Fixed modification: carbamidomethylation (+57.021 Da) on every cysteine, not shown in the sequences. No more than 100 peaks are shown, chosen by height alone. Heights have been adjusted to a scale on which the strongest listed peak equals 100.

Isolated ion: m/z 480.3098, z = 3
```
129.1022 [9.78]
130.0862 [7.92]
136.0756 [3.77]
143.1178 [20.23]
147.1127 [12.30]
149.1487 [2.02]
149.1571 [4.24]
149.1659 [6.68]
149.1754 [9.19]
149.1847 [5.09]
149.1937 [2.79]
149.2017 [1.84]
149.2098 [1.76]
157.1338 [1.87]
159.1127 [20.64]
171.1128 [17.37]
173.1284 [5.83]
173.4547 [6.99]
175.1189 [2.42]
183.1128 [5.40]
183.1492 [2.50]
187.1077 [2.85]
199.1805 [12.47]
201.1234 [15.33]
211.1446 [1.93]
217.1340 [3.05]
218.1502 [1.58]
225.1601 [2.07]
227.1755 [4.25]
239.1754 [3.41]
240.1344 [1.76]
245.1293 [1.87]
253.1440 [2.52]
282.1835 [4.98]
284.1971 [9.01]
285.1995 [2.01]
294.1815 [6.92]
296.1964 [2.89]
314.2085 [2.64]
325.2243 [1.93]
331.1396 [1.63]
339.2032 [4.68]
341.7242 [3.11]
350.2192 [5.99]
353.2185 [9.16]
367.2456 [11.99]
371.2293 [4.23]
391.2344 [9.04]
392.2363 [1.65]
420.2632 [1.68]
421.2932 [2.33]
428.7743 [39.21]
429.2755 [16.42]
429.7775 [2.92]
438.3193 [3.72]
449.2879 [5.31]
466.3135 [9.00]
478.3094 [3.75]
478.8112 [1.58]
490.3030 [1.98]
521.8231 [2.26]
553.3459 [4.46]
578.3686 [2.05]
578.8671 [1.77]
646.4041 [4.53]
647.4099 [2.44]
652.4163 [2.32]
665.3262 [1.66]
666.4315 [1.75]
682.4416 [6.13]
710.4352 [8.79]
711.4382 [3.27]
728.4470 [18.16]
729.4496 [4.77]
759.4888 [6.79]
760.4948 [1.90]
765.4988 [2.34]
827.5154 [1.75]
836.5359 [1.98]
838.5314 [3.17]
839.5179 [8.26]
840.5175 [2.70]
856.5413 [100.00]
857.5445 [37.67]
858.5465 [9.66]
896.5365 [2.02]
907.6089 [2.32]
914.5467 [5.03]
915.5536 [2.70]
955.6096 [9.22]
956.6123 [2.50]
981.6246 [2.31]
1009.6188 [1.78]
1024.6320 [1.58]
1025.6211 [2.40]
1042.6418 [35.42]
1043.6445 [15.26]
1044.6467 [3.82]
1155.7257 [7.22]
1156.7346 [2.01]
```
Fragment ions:
ion	m/z
y1+ +K	147.11
y2+ +F	294.18
y3+ +P	391.23
y4+ +V	490.30
y5+ +R	646.40
y6+ +L	759.49
y7+ +P	856.54
y7++	428.77
y8+ +V	955.61
y8++	478.31
y9+ +S	1042.64
y9++	521.82
y10+ +I	1155.73
y10++	578.37
b2+ +LG	171.11
b3+ +I	284.20
y1-H2O+	129.10
y1-NH3+	130.09
y7-NH3+	839.52
y7-NH3++	420.26
y9-H2O+	1024.63
y9-NH3+	1025.62
b9-H2O++	466.31
a2+	143.12
internal SV-CO	159.11
internal IS-CO	173.13
internal IS-H2O	183.11
internal PL-CO	183.15
internal SV	187.11
internal II-CO	199.18
internal IS	201.12
internal PL	211.14
internal PF-CO	217.13
internal II	227.18
internal PF	245.13
internal IIS-H2O	296.20
internal IIS	314.21
internal PLR	367.25
internal GIIS	371.23
internal PLRVPF	710.44
b3+ M+1	285.20
y3+ M+1	392.24
y7++ M+1	429.28
y7++ M+2	429.78
y8++ M+1	478.81
y10++ M+1	578.87
y5+ M+1	647.41
internal PLRVPF M+1	711.44
y6+ M+1	760.49
y7-NH3+ M+1	840.52
y7+ M+1	857.54
y7+ M+2	858.55
y8+ M+1	956.61
y9+ M+1	1043.64
y9+ M+2	1044.65
y10+ M+1	1156.73
Candidate peptides:
- LGIISVPLRVPFK (0.99)
PTMs: none; Calculated monoisotopic mass: 1437.9072 Da; Backbone bonds with an ion: 11 of 12; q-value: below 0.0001; From protein: Dipeptide epimerase (catB, D5RB80); Location: 26-38; Neutral mass: 1437.908 Da

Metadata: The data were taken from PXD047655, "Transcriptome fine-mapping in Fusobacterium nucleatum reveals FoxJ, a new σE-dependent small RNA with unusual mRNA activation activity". The sample was prepared from Fusobacterium nucleatum subsp. nucleatum ATCC 23726. The study maps transcript 5' and 3' ends in Fusobacterium nucleatum and characterises FoxJ, a sigma E-dependent small RNA. Proteomics compared cells overexpressing FoxJ from a plasmid with empty-plasmid controls, by analysis of an excised SDS gel band and by label-free total proteome analysis. Recorded for this sample: strain: ATCC 23726; material: cells; genome: NZ_CP028109.1. Digested with trypsin. The spectra come from Orbitrap Fusion, and fragmentation was by HCD.